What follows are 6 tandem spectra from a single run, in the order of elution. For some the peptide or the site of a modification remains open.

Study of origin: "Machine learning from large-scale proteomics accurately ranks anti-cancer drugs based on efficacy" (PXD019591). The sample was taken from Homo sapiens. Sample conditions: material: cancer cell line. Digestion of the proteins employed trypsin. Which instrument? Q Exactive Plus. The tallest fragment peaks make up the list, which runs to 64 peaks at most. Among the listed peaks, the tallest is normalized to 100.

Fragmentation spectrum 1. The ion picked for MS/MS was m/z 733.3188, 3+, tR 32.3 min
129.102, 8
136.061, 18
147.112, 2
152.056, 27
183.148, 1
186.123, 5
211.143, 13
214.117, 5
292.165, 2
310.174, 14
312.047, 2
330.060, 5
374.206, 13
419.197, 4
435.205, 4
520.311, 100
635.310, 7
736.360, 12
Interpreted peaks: 129.10 y1-H2O | 147.11 y1 | 419.20 b9-H3PO4 2+ | 435.21 y3 | 635.31 y5 | 736.36 y6
First choice: KSEAGHASS[+79.9663]PDSEVTSLC[+57.0215]QK (60%) or KS[+79.9663]EAGHASSPDSEVTSLC[+57.0215]QK (15%) or KSEAGHAS[+79.9663]SPDSEVTSLC[+57.0215]QK (15%)

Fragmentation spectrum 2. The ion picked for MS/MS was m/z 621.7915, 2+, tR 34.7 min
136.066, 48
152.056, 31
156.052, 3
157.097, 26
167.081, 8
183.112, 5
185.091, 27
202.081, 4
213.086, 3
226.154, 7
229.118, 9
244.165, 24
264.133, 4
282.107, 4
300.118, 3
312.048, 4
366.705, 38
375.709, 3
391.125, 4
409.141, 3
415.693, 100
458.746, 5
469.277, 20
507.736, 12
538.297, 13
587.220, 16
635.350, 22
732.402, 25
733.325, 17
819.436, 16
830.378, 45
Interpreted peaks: -
First choice: no confident match

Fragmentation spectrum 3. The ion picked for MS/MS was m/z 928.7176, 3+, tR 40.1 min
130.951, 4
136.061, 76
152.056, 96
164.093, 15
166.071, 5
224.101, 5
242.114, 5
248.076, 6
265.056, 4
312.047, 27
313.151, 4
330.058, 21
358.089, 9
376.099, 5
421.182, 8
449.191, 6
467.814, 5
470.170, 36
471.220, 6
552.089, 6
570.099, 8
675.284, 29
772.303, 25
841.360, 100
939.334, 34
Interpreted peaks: -
First choice: unidentified

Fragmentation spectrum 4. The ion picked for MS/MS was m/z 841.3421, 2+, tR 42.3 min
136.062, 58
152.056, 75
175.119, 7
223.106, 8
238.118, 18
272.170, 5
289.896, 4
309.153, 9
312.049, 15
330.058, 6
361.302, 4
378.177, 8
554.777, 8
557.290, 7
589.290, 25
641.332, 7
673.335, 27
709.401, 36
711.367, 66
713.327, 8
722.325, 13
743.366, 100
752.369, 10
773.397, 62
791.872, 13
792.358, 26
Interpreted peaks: -
First choice: no confident match

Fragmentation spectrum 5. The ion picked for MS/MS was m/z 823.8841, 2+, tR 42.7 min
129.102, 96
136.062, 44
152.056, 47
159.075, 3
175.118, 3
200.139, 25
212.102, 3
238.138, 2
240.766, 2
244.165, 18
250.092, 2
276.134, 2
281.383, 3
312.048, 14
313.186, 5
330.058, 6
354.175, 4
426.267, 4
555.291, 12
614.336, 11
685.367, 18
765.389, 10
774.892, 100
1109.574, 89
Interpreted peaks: -
First choice: no peptide assigned

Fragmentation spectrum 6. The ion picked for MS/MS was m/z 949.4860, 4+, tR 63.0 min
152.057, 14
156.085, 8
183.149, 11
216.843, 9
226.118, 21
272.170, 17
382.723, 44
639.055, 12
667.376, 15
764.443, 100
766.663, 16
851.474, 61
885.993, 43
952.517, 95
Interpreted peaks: 226.12 internal PQ | 272.17 y2 | 382.72 y7 2+ | 667.38 y6 | 764.44 y7 | 851.47 y8 | 952.52 y9
First choice: EVTPILAQTQSSGPQTSTTPQVLS[+79.9663]PTITSPPNALPR (15%) or EVT[+79.9663]PILAQTQSSGPQTSTTPQVLSPTITSPPNALPR (15%) or EVTPILAQTQSSGPQTSTT[+79.9663]PQVLSPTITSPPNALPR (10%)